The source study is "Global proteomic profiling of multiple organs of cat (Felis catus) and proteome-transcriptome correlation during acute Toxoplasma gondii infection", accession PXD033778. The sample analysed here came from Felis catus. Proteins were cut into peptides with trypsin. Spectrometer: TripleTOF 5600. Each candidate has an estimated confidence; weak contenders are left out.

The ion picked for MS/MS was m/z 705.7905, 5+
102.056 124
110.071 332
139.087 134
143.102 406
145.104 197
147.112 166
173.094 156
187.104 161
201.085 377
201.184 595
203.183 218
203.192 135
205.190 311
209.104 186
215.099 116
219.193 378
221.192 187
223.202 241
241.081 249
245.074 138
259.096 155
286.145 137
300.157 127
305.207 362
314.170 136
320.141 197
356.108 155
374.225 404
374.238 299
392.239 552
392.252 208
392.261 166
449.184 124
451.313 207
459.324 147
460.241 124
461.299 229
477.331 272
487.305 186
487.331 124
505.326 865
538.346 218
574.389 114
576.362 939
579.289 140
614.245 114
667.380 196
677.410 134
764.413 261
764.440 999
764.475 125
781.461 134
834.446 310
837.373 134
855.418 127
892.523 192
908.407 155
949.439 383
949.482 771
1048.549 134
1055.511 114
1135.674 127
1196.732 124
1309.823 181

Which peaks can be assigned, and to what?
y1 +K[iTRAQ8plex] (451.313) | y2 +S (538.346) | y3 +E (667.380) | y4 +P (764.440) | y5 +K[iTRAQ8plex] (1196.732) | y6 +I (1309.823) | b1 +[iTRAQ8plex]-S (392.239) | b2 +L (505.326) | b3 +A (576.362) | b5 +EE (834.446) | b6 +D (949.482) | b7 +V (1048.549) | a2 (477.331) | internal-LAE (314.170) | E immonium (102.056) | H immonium (110.071)

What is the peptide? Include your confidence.
[iTRAQ8plex]-SLAEEDVAEIQHAEEFLIK[iTRAQ8plex]PESK[iTRAQ8plex] [very strong, 99%]

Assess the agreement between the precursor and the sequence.
Computed m/z 705.7908, giving -0.5 ppm error.

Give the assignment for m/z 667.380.
The ion y3 accounts for m/z 667.380: the last 3 residues (ESK), charge 1+.